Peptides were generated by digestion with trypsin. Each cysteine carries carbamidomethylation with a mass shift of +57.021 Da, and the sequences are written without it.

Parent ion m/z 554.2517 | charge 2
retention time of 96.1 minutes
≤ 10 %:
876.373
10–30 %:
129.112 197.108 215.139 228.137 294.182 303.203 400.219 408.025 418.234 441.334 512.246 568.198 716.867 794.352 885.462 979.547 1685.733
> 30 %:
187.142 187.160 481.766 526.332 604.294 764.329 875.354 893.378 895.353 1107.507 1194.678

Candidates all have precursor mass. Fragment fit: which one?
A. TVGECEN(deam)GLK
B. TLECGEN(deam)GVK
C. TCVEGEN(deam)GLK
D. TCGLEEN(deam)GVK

B fits best. b and y ions matched: 0 for A, 6 for B, 0 for C and 2 for D.

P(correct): 98%
Fragment ions: 187.142 [a2]; 215.139 [b2]; 303.203 [y3]; 400.219 [y4-H2O]; 418.234 [y4]; 604.294 [y6]; 764.329 [y7]; 875.354 [y8-H2O]; 893.378 [y8]; 1107.507 [p]